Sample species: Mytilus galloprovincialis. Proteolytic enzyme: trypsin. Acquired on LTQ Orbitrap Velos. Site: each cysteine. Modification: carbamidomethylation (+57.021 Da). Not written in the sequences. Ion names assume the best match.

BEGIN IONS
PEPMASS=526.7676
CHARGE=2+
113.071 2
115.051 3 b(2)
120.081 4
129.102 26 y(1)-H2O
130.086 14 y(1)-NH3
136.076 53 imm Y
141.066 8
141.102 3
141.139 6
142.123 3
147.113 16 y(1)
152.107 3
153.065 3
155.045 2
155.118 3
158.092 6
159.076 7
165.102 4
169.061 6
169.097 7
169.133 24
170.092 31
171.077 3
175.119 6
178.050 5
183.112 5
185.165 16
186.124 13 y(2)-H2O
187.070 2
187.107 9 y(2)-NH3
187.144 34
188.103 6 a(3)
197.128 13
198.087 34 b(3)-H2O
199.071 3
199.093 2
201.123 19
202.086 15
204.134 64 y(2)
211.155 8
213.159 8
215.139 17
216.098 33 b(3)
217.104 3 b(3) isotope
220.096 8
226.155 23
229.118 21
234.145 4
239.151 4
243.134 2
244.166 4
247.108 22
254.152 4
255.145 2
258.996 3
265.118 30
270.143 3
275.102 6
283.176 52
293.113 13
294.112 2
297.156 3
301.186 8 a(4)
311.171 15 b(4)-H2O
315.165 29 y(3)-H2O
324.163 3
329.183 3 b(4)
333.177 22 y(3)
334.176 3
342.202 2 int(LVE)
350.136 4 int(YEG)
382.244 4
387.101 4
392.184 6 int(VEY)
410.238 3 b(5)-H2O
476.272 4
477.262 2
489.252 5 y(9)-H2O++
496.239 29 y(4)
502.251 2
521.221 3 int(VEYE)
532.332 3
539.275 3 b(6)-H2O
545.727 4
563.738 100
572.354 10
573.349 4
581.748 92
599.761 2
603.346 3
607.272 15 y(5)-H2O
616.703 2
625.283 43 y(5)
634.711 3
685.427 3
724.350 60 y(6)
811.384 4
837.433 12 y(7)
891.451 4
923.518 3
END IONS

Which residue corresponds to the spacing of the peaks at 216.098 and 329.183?
Between the peaks lies a gap of 113.085, matching leucine or isoleucine (L/I), for which the residue mass is 113.084.

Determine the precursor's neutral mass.
Mass (neutral) 1051.521 Da, computed as (m/z − 1.00728) × 2.

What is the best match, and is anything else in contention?
GGTLVEYEGK
ID confidence: confident, 99%
Also possible: none found

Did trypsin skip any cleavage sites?
It has none.

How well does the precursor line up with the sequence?
A theoretical m/z of 526.7666 puts the error at +2.0 ppm.

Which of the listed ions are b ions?
b2, b3 and b4.

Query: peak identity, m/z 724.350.
The peak at m/z 724.350 belongs to y(6), i.e. the last 6 residues (VEYEGK), charge 1+.